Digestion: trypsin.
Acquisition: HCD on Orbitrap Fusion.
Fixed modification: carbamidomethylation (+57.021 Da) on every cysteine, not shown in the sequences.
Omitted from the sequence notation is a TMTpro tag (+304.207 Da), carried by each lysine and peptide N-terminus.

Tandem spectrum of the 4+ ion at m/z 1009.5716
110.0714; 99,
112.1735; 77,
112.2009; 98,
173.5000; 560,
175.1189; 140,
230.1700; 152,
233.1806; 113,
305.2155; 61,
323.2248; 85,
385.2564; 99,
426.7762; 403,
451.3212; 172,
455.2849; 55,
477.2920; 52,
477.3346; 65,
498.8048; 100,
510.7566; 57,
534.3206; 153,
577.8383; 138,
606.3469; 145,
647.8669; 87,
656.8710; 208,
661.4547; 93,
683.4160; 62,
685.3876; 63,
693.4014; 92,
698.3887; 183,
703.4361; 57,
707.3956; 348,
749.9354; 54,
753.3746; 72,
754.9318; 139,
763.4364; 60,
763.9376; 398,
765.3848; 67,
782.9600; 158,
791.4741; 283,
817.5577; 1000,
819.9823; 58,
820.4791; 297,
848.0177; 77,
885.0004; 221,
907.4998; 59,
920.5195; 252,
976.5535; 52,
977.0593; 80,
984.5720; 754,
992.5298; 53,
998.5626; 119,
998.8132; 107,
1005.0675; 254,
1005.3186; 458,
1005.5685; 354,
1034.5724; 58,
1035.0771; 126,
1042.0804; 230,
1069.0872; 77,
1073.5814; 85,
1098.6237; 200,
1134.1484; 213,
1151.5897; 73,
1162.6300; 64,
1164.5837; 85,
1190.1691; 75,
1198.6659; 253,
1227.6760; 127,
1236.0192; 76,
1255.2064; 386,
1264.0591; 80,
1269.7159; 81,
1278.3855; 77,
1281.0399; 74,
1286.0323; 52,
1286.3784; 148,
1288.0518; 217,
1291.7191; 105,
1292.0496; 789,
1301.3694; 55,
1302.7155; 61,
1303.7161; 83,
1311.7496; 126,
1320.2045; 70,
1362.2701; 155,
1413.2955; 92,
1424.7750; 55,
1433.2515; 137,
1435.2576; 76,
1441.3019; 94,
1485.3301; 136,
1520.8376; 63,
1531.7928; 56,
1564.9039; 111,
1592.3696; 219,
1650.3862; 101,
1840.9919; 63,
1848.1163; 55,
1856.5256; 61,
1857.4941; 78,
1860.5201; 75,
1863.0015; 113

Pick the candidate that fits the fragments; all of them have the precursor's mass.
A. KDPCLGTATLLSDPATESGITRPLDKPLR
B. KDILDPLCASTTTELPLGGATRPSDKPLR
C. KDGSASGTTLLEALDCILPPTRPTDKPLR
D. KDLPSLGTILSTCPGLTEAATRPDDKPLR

The answer is C.

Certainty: high, 99%
Explained peaks:
  175.12 y1
  305.22 tag ion
  385.26 y3
  426.78 b2^2+
  455.28 b3^2+
  498.80 b4^2+
  534.32 b5^2+
  577.84 b6^2+
  606.35 b7^2+
  647.87 b8-18^2+
  656.87 b8^2+
  698.39 b9-18^2+
  707.40 b9^2+
  754.93 b10-18^2+
  763.94 b10^2+
  782.96 y11-17^2+
  791.47 y11^2+
  817.56 y4
  820.48 b11^2+
  848.02 y12^2+
  885.00 b12^2+
  920.52 b13^2+
  977.06 b14^2+
  984.57 y14^2+
  1005.07 precursor-18^4+
  1005.32 precursor-17^4+
  1005.57 precursor-17^4+ isotope
  1034.57 b15^2+
  1035.08 b15^2+ isotope
  1042.08 y15^2+
  1073.58 b25^3+
  1098.62 y16^2+
  1134.15 y17^2+
  1162.63 b17-17^2+
  1198.67 y18^2+
  1227.68 b18^2+
  1255.21 y19^2+
  1311.75 y20^2+
  1362.27 y21^2+
  1441.30 y23^2+
  1564.90 y11-17
  1592.37 y27^2+